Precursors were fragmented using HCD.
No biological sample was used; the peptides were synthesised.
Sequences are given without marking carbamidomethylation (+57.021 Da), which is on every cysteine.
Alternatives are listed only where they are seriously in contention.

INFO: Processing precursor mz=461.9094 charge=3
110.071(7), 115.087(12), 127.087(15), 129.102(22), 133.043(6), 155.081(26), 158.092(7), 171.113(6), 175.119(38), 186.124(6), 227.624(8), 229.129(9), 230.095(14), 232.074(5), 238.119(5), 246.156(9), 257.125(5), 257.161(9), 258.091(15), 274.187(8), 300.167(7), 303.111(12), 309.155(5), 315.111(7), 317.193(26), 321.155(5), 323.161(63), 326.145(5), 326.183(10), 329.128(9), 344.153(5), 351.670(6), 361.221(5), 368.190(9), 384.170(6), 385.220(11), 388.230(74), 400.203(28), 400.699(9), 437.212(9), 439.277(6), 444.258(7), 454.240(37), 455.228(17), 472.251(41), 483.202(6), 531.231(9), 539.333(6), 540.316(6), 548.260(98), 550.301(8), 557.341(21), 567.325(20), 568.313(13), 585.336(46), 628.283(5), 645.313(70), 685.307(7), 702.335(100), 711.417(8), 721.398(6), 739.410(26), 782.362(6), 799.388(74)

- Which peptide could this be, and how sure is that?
  KGAQSLPGPCAAAR
Probability: 0.99

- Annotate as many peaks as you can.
  127.087: internal PG-28
133.043: imm(C(cam))
155.081: internal PG
158.092: y1-17
175.119: y1
186.124: b2
227.624: b5-18^2+
229.129: y2-17
230.095: internal PC-28
232.074: internal CA
246.156: y2
257.125: internal GAQ
257.161: b3
258.091: internal PC
300.167: y3-17
303.111: internal CAA
315.111: internal GPC
317.193: y3
323.161: y6^2+
329.128: internal PCA
344.153: internal GAQS
351.670: y7^2+
368.190: b4-17
385.220: b4
388.230: y4
400.203: y12^3+
444.258: a5
454.240: b5-18
455.228: b5-17
472.251: b5
483.202: internal PGPCA
531.231: y5-17
548.260: y5
557.341: a6
567.325: b6-18
568.313: b6-17
585.336: b6
628.283: y6-17
645.313: y6
685.307: y7-17
702.335: y7
711.417: a8
721.398: b8-18
739.410: b8
782.362: y8-17
799.388: y8